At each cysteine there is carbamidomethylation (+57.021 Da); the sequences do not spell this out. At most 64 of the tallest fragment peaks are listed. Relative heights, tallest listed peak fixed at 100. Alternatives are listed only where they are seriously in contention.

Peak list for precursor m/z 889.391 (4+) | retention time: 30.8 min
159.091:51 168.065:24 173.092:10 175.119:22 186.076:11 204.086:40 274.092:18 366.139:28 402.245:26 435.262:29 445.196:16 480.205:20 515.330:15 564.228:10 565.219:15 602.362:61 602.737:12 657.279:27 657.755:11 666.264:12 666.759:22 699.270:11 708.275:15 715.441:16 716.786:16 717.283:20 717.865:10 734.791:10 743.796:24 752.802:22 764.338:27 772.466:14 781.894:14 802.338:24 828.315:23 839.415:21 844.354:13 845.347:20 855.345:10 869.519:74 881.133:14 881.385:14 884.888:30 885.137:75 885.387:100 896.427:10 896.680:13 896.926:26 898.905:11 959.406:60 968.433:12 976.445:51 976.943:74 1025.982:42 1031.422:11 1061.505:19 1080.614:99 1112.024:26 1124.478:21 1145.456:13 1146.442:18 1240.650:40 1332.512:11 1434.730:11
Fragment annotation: 175.119 [y1]; 402.245 [y4]; 515.330 [y5]; 602.362 [y6]; 715.441 [y7]; 772.466 [y8]; 869.519 [y9]; 435.262 [y9++]; 1080.614 [y11]; 1240.650 [y12]; 1434.730 [y14]; 717.865 [y14++]; 781.894 [y16++]; 896.427 [y18++]; 976.445 [y19++]; 1025.982 [y20++]; 1061.505 [y21++]; 1112.024 [y22++]; 445.196 [b3]; 657.279 [b5]; 845.347 [b7]; 1031.422 [b8]; 1146.442 [b9]; 1332.512 [b11]; 666.759 [b11++]; 717.283 [b12++]; 752.802 [b13++]; 802.338 [b14++]; 828.315 [b7-NH3]; 565.219 [b9-NH3++]; 657.755 [b11-H2O++]; 708.275 [b12-H2O++]; 743.796 [b13-H2O++]; 884.888 [precursor-H2O++++]; 885.137 [precursor-NH3++++]; 173.092 [int. TA]; 159.091 [immonium W]; 885.387 [precursor-NH3++++ 13C]; 976.943 [y19++ 13C]
Best match: QCRPN(+0.98)GMWDGETAVCDNGAGHCPNPGISLGAVR (0.95)
Modifications: deamidation on N5; Chemical formula: C144H224N48O50S4; Calculated monoisotopic mass: 3553.5344 Da; Intensity explained: 72%; Backbone bonds with an ion: 21 of 32

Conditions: The sample: material: plasma. Enzyme used for proteolysis: trypsin. The method of fragmentation was HCD.